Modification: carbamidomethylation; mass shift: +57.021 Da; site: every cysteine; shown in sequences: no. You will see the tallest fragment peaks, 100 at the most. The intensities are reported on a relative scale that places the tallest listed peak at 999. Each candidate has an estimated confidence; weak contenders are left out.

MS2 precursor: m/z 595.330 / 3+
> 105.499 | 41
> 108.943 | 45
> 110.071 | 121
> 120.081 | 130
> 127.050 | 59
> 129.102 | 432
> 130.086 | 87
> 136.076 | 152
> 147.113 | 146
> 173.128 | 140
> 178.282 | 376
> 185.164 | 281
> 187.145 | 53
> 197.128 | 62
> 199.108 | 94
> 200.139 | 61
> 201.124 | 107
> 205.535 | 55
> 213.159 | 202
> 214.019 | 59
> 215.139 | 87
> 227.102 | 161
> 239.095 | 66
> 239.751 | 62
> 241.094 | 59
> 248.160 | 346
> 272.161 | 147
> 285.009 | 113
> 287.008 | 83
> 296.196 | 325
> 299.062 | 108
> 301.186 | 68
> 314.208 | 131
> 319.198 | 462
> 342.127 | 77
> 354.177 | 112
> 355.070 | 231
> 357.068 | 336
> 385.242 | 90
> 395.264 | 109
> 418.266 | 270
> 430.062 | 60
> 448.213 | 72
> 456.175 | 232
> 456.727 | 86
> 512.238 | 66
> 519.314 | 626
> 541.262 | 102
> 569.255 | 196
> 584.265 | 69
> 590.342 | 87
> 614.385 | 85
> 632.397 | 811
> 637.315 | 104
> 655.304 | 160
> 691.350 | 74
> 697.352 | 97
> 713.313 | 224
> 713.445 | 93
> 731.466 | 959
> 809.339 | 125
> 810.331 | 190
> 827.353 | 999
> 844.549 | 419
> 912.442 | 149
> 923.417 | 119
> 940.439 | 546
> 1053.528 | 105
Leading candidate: GDAKPEDNLLVLTVATK
Confidence: 99%
Also possible: nothing close
PTMs: none
Calculated monoisotopic mass: 1782.9727 Da
Bonds covered: 10 of 16
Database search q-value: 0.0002
Species: Homo sapiens
Order taken from the database: G1-D7
Fragment matches:
* 129.10 = y1-H2O
* 130.09 = y1-NH3
* 147.11 = y1
* 185.16 = internal LV-CO
* 187.15 = internal LT-CO
* 197.13 = internal LT-H2O
* 199.11 = internal PE-CO
* 200.14 = internal AK
* 201.12 = y4-NH3++
* 213.16 = internal LV
* 215.14 = internal LT
* 227.10 = internal PE
* 248.16 = y2
* 272.16 = internal TVA
* 296.20 = internal VLT-H2O
* 301.19 = y3-H2O
* 314.21 = internal VLT
* 319.20 = y3
* 342.13 = internal PED
* 354.18 = b4-H2O
* 385.24 = internal LTVA
* 418.27 = y4
* 456.18 = internal PEDN
* 519.31 = y5
* 569.26 = internal PEDNL
* 614.39 = y6-H2O
* 632.40 = y6
* 713.31 = b7
* 731.47 = y7
* 809.34 = b8-H2O
* 810.33 = b8-NH3
* 827.35 = b8
* 844.55 = y8
* 912.44 = a9
* 923.42 = b9-NH3
* 940.44 = b9
* 1053.53 = b10

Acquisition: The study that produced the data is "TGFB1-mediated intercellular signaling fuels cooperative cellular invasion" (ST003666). Sample source (organism): Homo sapiens. Recorded for this sample: material: conditioned medium; strain: follower subpopulation. The sample was digested using trypsin. MS/MS on Thermo Orbitrap Fusion Lumos Tribrid, fragmentation by HCD.